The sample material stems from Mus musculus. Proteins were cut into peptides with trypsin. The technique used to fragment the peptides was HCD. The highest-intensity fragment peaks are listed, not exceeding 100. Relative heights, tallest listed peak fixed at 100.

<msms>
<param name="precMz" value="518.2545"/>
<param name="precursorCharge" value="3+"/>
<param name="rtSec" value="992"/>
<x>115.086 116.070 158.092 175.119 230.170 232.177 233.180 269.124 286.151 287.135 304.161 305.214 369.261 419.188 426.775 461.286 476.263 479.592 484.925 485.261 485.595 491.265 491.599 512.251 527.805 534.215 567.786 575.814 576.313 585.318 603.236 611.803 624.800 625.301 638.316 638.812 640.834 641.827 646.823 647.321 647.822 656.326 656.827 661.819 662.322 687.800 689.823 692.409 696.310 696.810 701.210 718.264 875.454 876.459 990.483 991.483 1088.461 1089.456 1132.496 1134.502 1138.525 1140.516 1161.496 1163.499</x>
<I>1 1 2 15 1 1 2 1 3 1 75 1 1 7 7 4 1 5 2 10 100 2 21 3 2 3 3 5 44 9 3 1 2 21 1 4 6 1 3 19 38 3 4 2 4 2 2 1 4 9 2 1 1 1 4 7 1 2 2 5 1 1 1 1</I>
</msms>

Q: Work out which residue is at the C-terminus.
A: R, arginine.

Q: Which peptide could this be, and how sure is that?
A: (tmtpro)-K(tmtpro)DS(ph)DDER
Confidence: confident, 99%

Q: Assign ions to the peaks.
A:
y1+: 175.119
y2+: 304.161
y3+: 419.188
y4+: 534.215
y5+: 701.210
b1++: 369.261
b2++: 426.775
b4++: 567.786
b5++: 625.301
b6++: 689.823
y1-NH3+: 158.092
y2-H2O+: 286.151
y2-NH3+: 287.135
y5-H3PO4+: 603.236
y6-H3PO4+: 718.264
b3-H3PO4++: 461.286
b5-H3PO4++: 576.313
b6-H3PO4++: 640.834
parent-H3PO4+++: 485.595
parent-H2O+++: 512.251
tag ion: 305.214